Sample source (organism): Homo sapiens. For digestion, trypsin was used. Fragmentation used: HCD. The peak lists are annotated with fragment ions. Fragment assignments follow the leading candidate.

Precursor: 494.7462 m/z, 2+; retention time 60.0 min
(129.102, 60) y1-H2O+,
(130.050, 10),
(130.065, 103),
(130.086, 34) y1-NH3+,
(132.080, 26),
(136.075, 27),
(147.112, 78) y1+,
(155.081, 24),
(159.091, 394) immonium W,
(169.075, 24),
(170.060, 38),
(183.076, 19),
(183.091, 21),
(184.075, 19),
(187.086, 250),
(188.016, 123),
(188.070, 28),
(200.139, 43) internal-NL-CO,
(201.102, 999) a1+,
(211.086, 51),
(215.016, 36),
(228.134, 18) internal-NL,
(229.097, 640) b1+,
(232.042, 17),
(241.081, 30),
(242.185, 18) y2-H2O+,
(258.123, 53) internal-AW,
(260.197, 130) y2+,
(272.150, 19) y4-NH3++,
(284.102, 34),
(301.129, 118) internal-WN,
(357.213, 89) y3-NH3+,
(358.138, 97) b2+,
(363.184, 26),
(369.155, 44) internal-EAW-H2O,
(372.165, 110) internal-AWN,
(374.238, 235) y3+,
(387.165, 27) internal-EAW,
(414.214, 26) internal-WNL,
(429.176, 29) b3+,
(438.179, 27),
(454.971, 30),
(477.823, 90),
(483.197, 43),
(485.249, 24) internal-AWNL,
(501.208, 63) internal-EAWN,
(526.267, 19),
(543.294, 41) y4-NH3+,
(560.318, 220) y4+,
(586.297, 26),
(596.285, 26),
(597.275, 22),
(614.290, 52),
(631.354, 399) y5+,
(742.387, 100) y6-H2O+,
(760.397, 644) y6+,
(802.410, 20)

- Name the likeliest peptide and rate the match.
  (ac)-WEAWNLK
Assignment confidence: 99%
Other candidates: none close

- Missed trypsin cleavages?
  No site was missed.